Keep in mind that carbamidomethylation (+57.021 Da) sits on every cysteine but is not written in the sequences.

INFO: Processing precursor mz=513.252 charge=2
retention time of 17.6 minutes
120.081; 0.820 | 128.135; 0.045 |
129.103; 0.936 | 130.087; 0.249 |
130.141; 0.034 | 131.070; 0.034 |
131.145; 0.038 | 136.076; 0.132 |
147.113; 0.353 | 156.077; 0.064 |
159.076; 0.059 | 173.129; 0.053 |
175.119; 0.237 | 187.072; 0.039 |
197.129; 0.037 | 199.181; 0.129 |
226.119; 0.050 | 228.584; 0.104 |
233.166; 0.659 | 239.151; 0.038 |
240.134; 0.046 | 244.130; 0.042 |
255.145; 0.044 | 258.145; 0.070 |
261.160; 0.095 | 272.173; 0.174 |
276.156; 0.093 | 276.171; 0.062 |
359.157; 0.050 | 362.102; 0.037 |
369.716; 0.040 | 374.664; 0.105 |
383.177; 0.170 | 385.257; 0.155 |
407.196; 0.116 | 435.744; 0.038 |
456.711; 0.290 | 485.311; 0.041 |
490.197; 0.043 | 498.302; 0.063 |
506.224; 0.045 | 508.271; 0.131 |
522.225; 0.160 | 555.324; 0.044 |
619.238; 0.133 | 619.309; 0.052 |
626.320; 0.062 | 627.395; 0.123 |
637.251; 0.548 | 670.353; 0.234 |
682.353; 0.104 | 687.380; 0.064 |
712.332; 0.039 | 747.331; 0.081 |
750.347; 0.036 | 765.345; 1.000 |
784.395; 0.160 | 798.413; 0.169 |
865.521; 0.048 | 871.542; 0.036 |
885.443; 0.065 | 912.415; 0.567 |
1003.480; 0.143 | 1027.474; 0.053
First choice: LFKDDMEK (secure, 99%)
Modifications: none | Theoretical neutral mass: 1024.4899 Da | Bonds covered: 7 of 7 | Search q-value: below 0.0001 | Taxon: Homo sapiens | Neutral mass: 1024.489 Da | Order taken from the database: none
Labelled peaks:
- 147.11: y1 +K
- 276.16: y2 +E
- 407.20: y3 +M
- 522.23: y4 +D
- 637.25: y5 +D
- 765.35: y6 +K
- 383.18: y6(2+)
- 912.42: y7 +F
- 456.71: y7(2+)
- 261.16: b2 +LF
- 619.31: b5 +KDD
- 750.35: b6 +M
- 129.10: y1-H2O
- 130.09: y1-NH3
- 258.15: y2-H2O
- 619.24: y5-H2O
- 747.33: y6-H2O
- 374.66: y6-NH3(2+)
- 244.13: b4-NH3(2+)
- 233.17: a2
- 276.17: int FK
- 359.16: int KDD
- 362.10: int DDM
- 490.20: int KDDM
- 506.22: int FKDD
- 120.08: Imm-F
Likely interfering peptide: VRIEGDNENKLPR/3 at m/z 513.95, with y1 175.12, y2 272.17, y3 385.26, b4 498.30, b5 555.32, y5 627.40, b6 670.35, b7 784.40

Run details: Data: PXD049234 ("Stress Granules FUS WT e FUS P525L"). Sample from Homo sapiens. The study characterises the protein content of stress granules in a neural human cell model carrying wild-type FUS or the ALS-linked FUS P525L mutant. Stress granules induced by arsenite were immunoprecipitated through GFP-tagged G3BP1, with beads-only controls, in triplicate. The peptides come from proteins digested with trypsin. Spectra were recorded on Orbitrap Exploris 480 using HCD fragmentation.